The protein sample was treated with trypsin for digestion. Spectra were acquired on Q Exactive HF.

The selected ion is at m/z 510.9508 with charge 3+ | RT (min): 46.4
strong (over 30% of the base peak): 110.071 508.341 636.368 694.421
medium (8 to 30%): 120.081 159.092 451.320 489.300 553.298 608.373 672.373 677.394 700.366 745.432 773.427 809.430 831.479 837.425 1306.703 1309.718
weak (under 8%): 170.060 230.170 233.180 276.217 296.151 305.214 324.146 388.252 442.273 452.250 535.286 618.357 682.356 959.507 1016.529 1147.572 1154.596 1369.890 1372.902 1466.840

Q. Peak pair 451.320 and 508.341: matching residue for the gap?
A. Gap: 57.021 | Match: glycine (G) | Residue mass: 57.021

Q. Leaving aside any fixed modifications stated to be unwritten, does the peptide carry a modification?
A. Yes, the peptide has a TMTpro tag on the N-terminus, oxidation on M1 and a TMTpro tag on K7.

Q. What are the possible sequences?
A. [TMTpro]-M[Oxidation]TFHWGK[TMTpro] - almost certain

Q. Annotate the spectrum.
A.
110.071 immonium H
120.081 immonium F
159.092 immonium W
296.151 HW-CO internal
305.214 tag ion
324.146 HW internal
451.320 y1
452.250 b1
489.300 b2-CH4SO
508.341 y2
535.286 b2-H2O
553.298 b2
636.368 b3-CH4SO
672.373 a3
677.394 y3-NH3
682.356 b3-H2O
694.421 y3
700.366 b3
773.427 b4-CH4SO
809.430 a4
831.479 y4
837.425 b4
959.507 b5-CH4SO
1016.529 b6-CH4SO

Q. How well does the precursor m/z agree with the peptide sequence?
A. Compared with the calculated m/z (510.9509), the error amounts to -0.3 ppm.

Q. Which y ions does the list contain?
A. y1, y2, y3 and y4.

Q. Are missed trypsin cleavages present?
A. There are none.